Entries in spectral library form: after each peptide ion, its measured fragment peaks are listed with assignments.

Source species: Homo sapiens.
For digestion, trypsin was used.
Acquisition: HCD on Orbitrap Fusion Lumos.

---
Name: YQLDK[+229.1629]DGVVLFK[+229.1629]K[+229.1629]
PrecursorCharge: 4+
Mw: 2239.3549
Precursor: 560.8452
ions:
- [110.071, 439]
- [119.049, 424]
- [120.080, 865, "immonium F"]
- [136.075, 7100, "immonium Y"]
- [147.044, 408]
- [175.118, 318]
- [178.321, 549]
- [181.097, 2522]
- [202.085, 304]
- [227.102, 448]
- [230.170, 2479, "intact tag"]
- [258.076, 379]
- [275.102, 748, "b2-NH3"]
- [292.129, 2302, "b2"]
- [325.672, 704]
- [358.197, 363]
- [367.270, 331, "y2^2"]
- [376.276, 1261, "y1"]
- [440.804, 2119, "y3^2"]
- [473.293, 603, "internal-DK[+229.1629]"]
- [497.347, 3450, "y4^2"]
- [513.276, 315]
- [515.579, 345]
- [546.881, 5811, "y5^2"]
- [553.346, 469]
- [570.381, 594]
- [574.381, 2620, "y9^3"]
- [586.376, 466, "internal-LDK[+229.1629]"]
- [588.320, 362, "internal-DK[+229.1629]D"]
- [596.414, 1091, "y6^2"]
- [606.717, 303]
- [612.400, 344]
- [612.723, 4609, "y10^3"]
- [624.926, 2720, "y7^2"]
- [644.412, 596]
- [650.083, 943]
- [650.418, 10000, "y11^3"]
- [668.375, 349]
- [682.438, 1805, "y8^2"]
- [687.099, 405]
- [687.428, 1663]
- [693.104, 1057, "y12^3"]
- [697.406, 447]
- [701.402, 1100, "internal-LDK[+229.1629]D"]
- [717.447, 349]
- [744.409, 420]
- [763.419, 850]
- [782.503, 470]
- [804.455, 333]
- [829.482, 320]
- [840.015, 518]
- [841.524, 479]
- [843.474, 389]
- [857.491, 378]
- [869.460, 460]
- [880.603, 442, "y3"]
- [896.561, 1454]
- [898.063, 1436]
- [908.444, 439]
- [935.632, 487]
- [938.631, 407]
- [993.683, 518, "y4"]
- [1091.717, 346]
- [1092.739, 379]
Confidence in the match: near certain, 99%

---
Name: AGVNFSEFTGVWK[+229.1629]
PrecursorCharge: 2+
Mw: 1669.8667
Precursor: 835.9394
ions:
- [110.071, 1151]
- [112.855, 288]
- [120.081, 2266, "immonium F"]
- [136.075, 806]
- [147.065, 420]
- [159.092, 779, "immonium W"]
- [163.739, 370]
- [173.127, 1069]
- [175.119, 528]
- [178.316, 2759]
- [178.336, 4556]
- [183.112, 544]
- [201.123, 523]
- [210.124, 495, "b3-H2O"]
- [214.119, 736, "internal-VN"]
- [228.134, 735, "b3"]
- [230.170, 5420, "intact tag"]
- [231.112, 937]
- [234.124, 1753, "internal-NF-CO"]
- [235.106, 534, "internal-FS"]
- [253.674, 512]
- [262.119, 1431, "internal-NF"]
- [271.142, 880, "internal-GVN"]
- [297.156, 804]
- [313.244, 587]
- [331.140, 899]
- [333.151, 535]
- [342.181, 654]
- [376.276, 6592, "y1"]
- [390.176, 733]
- [442.172, 506]
- [444.226, 1451, "internal-TGVW"]
- [489.244, 914, "b5"]
- [508.844, 828]
- [562.355, 10000, "y2"]
- [661.425, 1261, "y3"]
- [718.444, 5405, "y4"]
- [819.493, 5366, "y5"]
- [966.560, 4688, "y6"]
- [1077.583, 710, "y7-H2O"]
- [1095.598, 1711, "y7"]
- [1182.634, 3303, "y8"]
Confidence in the match: near certain, 99%